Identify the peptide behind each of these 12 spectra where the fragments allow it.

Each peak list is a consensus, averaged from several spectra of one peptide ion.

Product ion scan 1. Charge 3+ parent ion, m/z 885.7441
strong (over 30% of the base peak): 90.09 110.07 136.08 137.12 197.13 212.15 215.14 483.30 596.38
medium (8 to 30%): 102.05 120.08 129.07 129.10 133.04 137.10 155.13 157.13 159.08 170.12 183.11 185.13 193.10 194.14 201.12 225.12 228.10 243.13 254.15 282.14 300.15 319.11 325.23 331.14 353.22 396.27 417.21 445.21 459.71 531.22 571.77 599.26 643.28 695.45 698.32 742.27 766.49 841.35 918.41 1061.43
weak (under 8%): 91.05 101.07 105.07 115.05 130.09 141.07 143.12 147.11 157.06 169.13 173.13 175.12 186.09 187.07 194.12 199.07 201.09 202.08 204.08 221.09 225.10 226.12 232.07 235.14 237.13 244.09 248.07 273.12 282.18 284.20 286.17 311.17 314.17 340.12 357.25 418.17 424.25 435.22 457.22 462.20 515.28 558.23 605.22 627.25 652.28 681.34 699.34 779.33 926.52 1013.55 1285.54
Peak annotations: a1 (102.05) | Imm-H (110.07) | Imm-F (120.08) | y1-H2O (129.10) | y1-NH3 (130.09) | Imm-C(cam) (133.04) | Imm-Y (136.08) | y1 (147.11) | a2 (215.14) | b2-H2O (225.12) | b2 (243.13) | internal ANS (273.12) | b3-H2O (282.14) | internal AVL (284.20) | y6-NH3^2 (286.17) | b3 (300.15) | internal SC[+57.0215]A (319.11) | internal C[+57.0215]AV (331.14) | internal SC[+57.0215]AV (418.17) | b4-H2O (445.21) | internal GYVH (457.22) | b6-H2O (681.34) | b6 (699.34)
First choice: EIGYVHSD[+57.0215]M[+57.0215]GFDANSC[+57.0215]AVLSAIGK
ID confidence: outside chance, 20%
Close rivals: EIGYVHSDM[+57.0215]GFD[+57.0215]ANSC[+57.0215]AVLSAIGK (outside chance, 20%); EIGYVH[+57.0215]SDM[+57.0215]GFDANSC[+57.0215]AVLSAIGK (outside chance, 15%)

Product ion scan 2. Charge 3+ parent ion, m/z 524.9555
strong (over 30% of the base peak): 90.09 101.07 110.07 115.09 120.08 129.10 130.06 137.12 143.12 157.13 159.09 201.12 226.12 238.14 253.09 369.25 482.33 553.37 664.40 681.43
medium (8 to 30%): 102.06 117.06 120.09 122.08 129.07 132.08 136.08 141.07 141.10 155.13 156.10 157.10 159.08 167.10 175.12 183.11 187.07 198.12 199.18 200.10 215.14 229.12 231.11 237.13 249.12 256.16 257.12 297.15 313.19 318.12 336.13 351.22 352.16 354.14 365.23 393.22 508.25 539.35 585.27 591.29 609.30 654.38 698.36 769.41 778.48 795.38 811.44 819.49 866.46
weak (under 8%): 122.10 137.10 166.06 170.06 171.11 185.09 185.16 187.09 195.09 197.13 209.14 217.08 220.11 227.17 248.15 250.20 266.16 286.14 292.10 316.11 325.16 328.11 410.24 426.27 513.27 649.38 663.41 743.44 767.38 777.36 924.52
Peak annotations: Imm-Q (101.07) | Imm-H (110.07) | a2 (129.10) | b2 (157.10) | Imm-W (159.09) | b3 (256.16) | internal PQA (297.15) | internal QAL (313.19) | internal HDT-H2O (336.13) | internal VHD (352.16) | internal HDT (354.14) | a4 (365.23) | y3 (369.25) | b4 (393.22) | internal PQAL (410.24) | internal QALI (426.27) | y4 (482.33) | b5 (508.25) | y5 (553.37) | b6-H2O (591.29) | b6 (609.30) | y6-NH3 (664.40) | y6 (681.43) | a7 (767.38) | b7-H2O (777.36) | y7 (778.48) | b7 (795.38)
First choice: GVVHDTWPQALIAR[+10.0083]
ID confidence: secure, 99%

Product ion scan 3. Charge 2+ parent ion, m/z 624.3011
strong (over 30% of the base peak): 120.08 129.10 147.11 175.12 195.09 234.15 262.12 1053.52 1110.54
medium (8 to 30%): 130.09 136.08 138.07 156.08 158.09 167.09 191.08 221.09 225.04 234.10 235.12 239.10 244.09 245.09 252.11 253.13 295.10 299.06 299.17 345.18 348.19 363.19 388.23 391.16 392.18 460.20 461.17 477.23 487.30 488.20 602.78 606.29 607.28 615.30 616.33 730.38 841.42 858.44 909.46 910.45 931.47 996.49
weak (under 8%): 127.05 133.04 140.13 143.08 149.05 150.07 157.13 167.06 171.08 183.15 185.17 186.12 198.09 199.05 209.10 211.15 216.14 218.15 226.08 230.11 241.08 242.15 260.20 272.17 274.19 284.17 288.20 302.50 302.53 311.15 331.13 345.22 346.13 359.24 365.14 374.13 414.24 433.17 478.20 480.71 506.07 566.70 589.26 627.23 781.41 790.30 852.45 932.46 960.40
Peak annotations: Imm-C(cam) (133.04) | Imm-Y (136.08) | y1-NH3 (158.09) | a2 (167.09) | y1 (175.12) | b2 (195.09) | b6^2 (234.10) | b3 (252.11) | y2 (288.20) | y3 (359.24) | b10^2 (480.71) | precursor-H2O^2 (615.30) | b7 (627.23) | y6 (781.41) | b8 (790.30) | y7 (852.45) | y8 (909.46) | y8 iso1 (910.45) | b10 (960.40) | y9 (996.49) | y10 (1053.52) | y11 (1110.54)
First choice: HGGSGAC[+57.0215]YVALR
ID confidence: secure, 99%

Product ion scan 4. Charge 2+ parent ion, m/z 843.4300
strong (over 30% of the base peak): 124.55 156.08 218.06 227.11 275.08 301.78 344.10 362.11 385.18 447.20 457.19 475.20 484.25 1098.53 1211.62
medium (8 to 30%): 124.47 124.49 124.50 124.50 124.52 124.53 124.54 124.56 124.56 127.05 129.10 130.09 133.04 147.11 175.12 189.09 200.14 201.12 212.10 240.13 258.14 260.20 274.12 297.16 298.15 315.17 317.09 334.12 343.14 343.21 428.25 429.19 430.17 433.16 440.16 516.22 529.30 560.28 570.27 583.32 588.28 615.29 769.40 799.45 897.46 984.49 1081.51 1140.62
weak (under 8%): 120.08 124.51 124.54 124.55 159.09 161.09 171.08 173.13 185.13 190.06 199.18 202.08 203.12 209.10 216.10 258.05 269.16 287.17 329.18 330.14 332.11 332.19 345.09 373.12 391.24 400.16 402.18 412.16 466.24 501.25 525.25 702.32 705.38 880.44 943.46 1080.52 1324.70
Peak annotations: y1-H2O (129.10) | y1-NH3 (130.09) | y1 (147.11) | a2 (161.09) | b2-H2O (171.08) | b2 (189.09) | y2 (260.20) | y3 (391.24) | b4 (433.16) | y7 (799.45) | y10 (1140.62)
First choice: TSEDINNLSHALMLK
ID confidence: probable, 90%

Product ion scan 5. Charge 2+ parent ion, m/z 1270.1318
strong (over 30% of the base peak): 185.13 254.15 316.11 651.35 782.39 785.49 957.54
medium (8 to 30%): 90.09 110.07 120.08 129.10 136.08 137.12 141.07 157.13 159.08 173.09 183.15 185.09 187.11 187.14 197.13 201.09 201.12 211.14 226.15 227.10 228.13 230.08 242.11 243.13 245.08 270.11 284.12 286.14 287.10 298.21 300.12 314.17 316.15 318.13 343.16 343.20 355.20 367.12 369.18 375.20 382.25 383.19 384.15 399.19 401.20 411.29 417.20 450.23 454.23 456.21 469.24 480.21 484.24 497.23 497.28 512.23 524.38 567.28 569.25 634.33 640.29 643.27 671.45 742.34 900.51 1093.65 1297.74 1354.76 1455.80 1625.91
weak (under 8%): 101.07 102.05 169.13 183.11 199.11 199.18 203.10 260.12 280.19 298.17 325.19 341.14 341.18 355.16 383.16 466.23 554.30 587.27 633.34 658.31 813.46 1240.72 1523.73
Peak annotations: Imm-E (102.05) | Imm-F (120.08) | b2-H2O (141.07) | b2 (159.08) | b3-H2O (254.15) | b4-H2O (325.19) | b4 (343.20) | b5-H2O (454.23) | b6-H2O (569.25) | b6 (587.27)
First choice: GTIAEDLN[+0.9840]DGLTGGFK[+0.9840]GDN[+0.9840]FLLIR
ID confidence: uncertain, 50%

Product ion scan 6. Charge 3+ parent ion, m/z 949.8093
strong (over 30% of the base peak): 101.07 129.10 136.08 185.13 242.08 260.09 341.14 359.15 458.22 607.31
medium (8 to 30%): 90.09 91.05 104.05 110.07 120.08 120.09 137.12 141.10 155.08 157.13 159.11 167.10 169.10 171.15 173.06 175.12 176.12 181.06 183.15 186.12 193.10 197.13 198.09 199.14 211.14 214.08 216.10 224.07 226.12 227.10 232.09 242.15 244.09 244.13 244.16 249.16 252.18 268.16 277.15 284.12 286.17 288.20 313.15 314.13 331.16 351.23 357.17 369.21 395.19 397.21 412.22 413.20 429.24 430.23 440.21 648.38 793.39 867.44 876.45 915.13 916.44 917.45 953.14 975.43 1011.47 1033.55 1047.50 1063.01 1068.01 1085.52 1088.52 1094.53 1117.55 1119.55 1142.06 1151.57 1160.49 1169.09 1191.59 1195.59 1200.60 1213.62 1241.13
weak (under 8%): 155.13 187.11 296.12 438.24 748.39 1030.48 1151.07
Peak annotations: Imm-Q (101.07) | Imm-Y (136.08) | b2 (173.06) | y1 (175.12) | internal GSV-H2O (226.12) | a3 (232.09) | b3-H2O (242.08) | internal GSV (244.13) | b3 (260.09) | internal SVV-H2O (268.16) | internal SVV (286.17) | a4 (331.16) | b4-H2O (341.14) | b4 (359.15) | a5 (430.23) | b5-H2O (440.21) | b5 (458.22) | b11-H2O (1088.52) | y21^2 (1195.59)
First choice: DGSVVVLGYTDR[+10.0083]IGSDAYNQGLSER[+10.0083]R
ID confidence: uncertain, 60%

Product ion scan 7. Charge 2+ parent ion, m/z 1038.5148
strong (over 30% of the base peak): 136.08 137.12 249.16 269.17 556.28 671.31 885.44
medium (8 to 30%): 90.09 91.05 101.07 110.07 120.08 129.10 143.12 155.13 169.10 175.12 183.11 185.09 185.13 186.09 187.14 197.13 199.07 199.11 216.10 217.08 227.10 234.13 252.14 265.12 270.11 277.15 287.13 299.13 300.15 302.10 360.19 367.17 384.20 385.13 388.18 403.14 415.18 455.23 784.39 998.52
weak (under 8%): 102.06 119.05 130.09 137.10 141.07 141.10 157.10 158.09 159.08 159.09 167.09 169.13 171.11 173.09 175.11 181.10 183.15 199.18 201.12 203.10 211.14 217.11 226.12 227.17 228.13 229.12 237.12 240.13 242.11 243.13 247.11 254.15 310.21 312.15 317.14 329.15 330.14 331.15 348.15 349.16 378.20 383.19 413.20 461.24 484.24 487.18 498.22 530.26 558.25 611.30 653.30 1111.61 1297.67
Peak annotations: Imm-E (102.06) | Imm-Y (136.08) | y1-H2O (137.12) | y1 (155.13) | a2 (249.16) | y2-NH3 (252.14) | y2 (269.17) | b2 (277.15) | internal TNA (287.13) | internal TTN-H2O (299.13) | internal GEL (300.15) | internal DGE (302.10) | internal TTN (317.14) | b3-H2O (360.19) | y3-NH3 (367.17) | b3 (378.20) | y3 (384.20) | internal TTNA (388.18) | internal DTAD (403.14) | internal DGEL (415.18) | y4 (455.23) | b4-H2O (461.24) | y5 (556.28) | y6-H2O (653.30) | y6 (671.31) | y7 (784.39) | y8 (885.44) | y9 (998.52) | y10 (1111.61) | y12 (1297.67)
First choice: LYTTNADGELITIDTADNK[+8.0142]
ID confidence: secure, 99%

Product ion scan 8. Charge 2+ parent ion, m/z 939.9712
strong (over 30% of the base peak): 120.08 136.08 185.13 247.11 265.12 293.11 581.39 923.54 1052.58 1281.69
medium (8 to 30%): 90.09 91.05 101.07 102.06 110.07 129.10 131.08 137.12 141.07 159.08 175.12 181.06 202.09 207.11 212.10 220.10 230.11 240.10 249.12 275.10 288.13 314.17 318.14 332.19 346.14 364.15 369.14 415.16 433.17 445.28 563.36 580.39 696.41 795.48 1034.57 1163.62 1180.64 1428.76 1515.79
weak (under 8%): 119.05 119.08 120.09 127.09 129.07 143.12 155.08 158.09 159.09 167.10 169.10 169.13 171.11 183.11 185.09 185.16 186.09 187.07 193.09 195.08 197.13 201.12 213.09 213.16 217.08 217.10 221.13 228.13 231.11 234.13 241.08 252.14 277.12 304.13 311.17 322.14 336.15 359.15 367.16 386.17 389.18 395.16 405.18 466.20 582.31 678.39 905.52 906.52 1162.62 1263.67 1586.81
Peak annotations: Imm-Q (101.07) | a1 (102.06) | Imm-F (120.08) | internal AS-CO (131.08) | Imm-Y (136.08) | internal AS-H2O (141.07) | internal AS (159.08) | y1 (185.13) | internal TQ-H2O (212.10) | internal FT-CO (221.13) | internal QV (228.13) | internal TQ (230.11) | internal FT-H2O (231.11) | internal FT (249.12) | internal DK[+8.0142] (252.14) | a2 (265.12) | b2-H2O (275.10) | b2 (293.11) | internal YAS-H2O (304.13) | internal YAS (322.14) | y2 (332.19) | a3 (336.15) | b3-H2O (346.14) | internal TQE (359.15) | b3 (364.15) | internal QEQ (386.17) | b4-H2O (433.17) | y3 (445.28) | y4 (581.39) | y9-NH3^2 (582.31) | y5 (696.41) | y6 (795.48) | y7-H2O (905.52) | y7-NH3 (906.52) | y7 (923.54) | y8-H2O (1034.57) | y8 (1052.58) | y9-H2O (1162.62) | y9-NH3 (1163.62) | y9 (1180.64) | y10-H2O (1263.67) | y10 (1281.69) | y11 (1428.76) | y12 (1515.79) | y13 (1586.81)
First choice: EYASFTQEQVDK[+8.0142]IFR[+10.0083]
ID confidence: secure, 99%

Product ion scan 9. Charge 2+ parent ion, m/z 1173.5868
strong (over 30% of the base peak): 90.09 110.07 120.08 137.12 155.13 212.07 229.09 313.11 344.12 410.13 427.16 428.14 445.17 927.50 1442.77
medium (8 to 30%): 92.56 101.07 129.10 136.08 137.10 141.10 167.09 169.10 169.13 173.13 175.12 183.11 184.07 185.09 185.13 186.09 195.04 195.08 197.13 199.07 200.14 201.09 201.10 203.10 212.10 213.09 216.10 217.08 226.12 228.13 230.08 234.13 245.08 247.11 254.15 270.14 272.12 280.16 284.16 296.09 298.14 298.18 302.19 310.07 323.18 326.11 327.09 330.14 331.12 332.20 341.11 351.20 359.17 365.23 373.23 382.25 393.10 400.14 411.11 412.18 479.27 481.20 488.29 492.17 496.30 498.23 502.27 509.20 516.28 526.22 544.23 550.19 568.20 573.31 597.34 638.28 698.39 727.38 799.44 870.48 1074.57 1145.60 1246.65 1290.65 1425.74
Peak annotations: Imm-F (120.08) | y1-H2O (137.12) | y1 (155.13) | a2 (201.10) | b2-NH3 (212.07) | b2 (229.09) | internal PVT-H2O (280.16) | internal PVT (298.18) | internal NDT-H2O (313.11) | b3-H2O (326.11) | b3-NH3 (327.09) | internal TNN (330.14) | internal NDT (331.12) | b3 (344.12) | y3-NH3 (365.23) | y3 (382.25) | b4-H2O (427.16) | b4-NH3 (428.14) | b4 (445.17) | y4-NH3 (479.27) | y4 (496.30) | internal PVTAF (516.28) | b5-H2O (526.22) | b5 (544.23) | y11^2 (573.31) | y5 (597.34) | y6 (698.39) | y7 (799.44) | y8 (870.48) | y9 (927.50) | y10 (1074.57) | y11 (1145.60) | y12 (1246.65) | y14-NH3 (1425.74) | y14 (1442.77)
First choice: NNDTVTTSAPVTAFGATTTNNIK[+8.0142]
ID confidence: secure, 99%

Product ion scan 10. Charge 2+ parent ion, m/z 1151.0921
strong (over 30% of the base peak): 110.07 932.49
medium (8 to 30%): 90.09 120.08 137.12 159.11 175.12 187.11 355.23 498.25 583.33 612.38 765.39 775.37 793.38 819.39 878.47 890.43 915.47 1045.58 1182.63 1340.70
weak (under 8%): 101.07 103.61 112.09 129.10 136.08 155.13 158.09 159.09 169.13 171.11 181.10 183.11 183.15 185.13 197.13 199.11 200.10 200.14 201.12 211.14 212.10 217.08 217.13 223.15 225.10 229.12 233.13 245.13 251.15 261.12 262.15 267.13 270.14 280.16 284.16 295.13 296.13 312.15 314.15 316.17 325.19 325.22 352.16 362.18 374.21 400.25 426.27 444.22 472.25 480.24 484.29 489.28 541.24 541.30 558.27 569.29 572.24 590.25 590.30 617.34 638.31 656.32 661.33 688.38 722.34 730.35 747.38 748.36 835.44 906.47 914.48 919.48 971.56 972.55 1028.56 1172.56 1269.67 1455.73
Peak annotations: Imm-Q (101.07) | Imm-H (110.07) | Imm-R-NH3 (112.09) | Imm-F (120.08) | y1-NH3 (158.09) | y1 (175.12) | y2-NH3 (245.13) | y2 (262.15) | internal ASH (296.13) | internal AQN (314.15) | internal PFA (316.17) | internal PFAQ (444.22) | y4-NH3 (472.25) | y4 (489.28) | internal PFAQN (558.27) | y5 (617.34) | y6 (688.38) | y7 (835.44) | y8-H2O (914.48) | y8-NH3 (915.47) | y8 (932.49) | y9-NH3 (1028.56) | y9 (1045.58) | y10 (1182.63) | y11 (1269.67) | y12 (1340.70) | y13 (1455.73)
First choice: SGVRSVM[+15.9949]IDASHLPFAQNISR
ID confidence: secure, 99%

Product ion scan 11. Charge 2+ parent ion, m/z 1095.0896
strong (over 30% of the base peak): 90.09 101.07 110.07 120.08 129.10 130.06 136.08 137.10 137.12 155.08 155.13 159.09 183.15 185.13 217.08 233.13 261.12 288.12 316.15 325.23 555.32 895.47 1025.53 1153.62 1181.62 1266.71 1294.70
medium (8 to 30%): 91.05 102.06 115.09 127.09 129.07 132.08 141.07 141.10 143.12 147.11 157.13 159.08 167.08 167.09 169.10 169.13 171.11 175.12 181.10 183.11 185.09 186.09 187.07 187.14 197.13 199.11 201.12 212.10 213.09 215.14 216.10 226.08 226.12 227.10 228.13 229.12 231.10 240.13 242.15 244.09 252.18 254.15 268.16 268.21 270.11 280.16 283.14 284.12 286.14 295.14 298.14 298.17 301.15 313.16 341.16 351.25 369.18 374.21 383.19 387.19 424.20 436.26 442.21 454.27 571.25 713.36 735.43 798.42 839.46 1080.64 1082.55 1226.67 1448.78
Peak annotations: Imm-E (102.06) | Imm-F (120.08) | y1-H2O (137.12) | y1 (155.13) | a2 (159.08) | Imm-W (159.09) | b2 (187.07) | internal IPG (268.16) | y2 (268.21) | internal TEG-H2O (270.11) | internal PLS-H2O (280.16) | b3 (284.12) | internal LDG (286.14) | internal TEG (288.12) | internal PLS (298.17) | y3 (325.23) | internal PGW (341.16) | y4-H2O (436.26) | internal PGWT (442.21) | y4 (454.27) | y5 (555.32) | internal PGWTE (571.25) | y7 (798.42) | y8 (895.47) | b9 (1025.53) | b10 (1082.55) | a11 (1153.62) | b11 (1181.62) | a12 (1266.71) | b12 (1294.70) | b14 (1448.78)
First choice: GEPLSFR[+10.0083]LDGVIPGWTEGLK[+8.0142]
ID confidence: secure, 99%

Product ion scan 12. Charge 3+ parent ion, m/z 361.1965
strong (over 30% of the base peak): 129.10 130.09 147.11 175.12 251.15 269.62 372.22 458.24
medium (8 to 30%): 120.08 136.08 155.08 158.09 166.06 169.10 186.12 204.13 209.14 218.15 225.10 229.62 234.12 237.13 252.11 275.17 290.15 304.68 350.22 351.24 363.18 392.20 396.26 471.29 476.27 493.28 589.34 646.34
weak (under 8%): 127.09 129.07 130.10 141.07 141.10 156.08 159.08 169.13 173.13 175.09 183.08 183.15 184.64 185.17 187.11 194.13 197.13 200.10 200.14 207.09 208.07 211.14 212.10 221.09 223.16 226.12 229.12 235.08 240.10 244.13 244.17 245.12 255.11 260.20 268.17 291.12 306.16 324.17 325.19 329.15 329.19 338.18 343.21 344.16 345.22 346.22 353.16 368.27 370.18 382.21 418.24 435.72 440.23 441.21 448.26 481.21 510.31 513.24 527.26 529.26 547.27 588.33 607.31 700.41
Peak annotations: y1-NH3 (158.09) | b2-NH3 (169.10) | y1 (175.12) | b2 (186.12) | y4^2 (229.62) | internal GPL (268.17) | y2 (290.15) | internal PLN (325.19) | y3-NH3 (344.16) | a4 (368.27) | internal GPLN (382.21) | b4 (396.26) | y4-H2O (440.23) | y4 (458.24) | b5-NH3 (493.28) | b5 (510.31) | b6-NH3 (607.31)
First choice: KGPLNNPADR
ID confidence: secure, 99%

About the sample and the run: The biological source of the sample is Escherichia coli. The data were collected using HCD fragmentation.